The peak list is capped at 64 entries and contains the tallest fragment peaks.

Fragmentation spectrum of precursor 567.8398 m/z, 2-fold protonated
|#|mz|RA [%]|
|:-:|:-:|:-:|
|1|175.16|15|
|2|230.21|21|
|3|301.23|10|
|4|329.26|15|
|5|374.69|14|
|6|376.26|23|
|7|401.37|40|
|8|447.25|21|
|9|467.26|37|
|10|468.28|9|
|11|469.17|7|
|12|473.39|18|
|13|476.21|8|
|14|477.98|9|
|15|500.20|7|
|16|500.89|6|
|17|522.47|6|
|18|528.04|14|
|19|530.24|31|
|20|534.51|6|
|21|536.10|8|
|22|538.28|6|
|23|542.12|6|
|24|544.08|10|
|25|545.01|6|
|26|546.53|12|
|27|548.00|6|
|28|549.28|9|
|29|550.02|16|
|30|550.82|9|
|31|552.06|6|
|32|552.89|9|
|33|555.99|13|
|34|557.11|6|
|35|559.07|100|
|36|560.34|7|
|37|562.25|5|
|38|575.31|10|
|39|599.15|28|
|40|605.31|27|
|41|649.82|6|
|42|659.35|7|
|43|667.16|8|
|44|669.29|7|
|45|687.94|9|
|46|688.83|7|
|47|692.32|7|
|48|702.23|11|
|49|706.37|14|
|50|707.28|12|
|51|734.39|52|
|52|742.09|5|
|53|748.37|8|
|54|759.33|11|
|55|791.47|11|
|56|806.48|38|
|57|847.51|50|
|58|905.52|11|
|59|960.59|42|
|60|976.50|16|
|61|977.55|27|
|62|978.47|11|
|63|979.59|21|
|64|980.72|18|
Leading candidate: [+229.1629]-VFEEIIR (confidence 0.60); alternatively [+229.1629]-VFEELLR (confidence 0.40)
Observed mass: 1133.665 Da
Explained peaks (best match): [(175.16, "y1"), (301.23, "a1"), (329.26, "b1"), (401.37, "y3"), (476.21, "b2"), (530.24, "y4"), (559.07, "precursor-H2O++"), (605.31, "b3"), (659.35, "y5"), (734.39, "b4"), (806.48, "y6"), (847.51, "b5"), (960.59, "b6")]

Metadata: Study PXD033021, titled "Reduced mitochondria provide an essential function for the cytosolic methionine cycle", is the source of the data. Organism(s): Paratrimastix pyriformis. Experimental condition: material: cells; tmt channels: differential centrifugation subcellular fractions (LOPIT). For digestion, trypsin was used. The peptide ions were fragmented by CID; the mass spectrometer was Orbitrap Fusion. The fragment scans are low resolution (about ±0.5 m/z).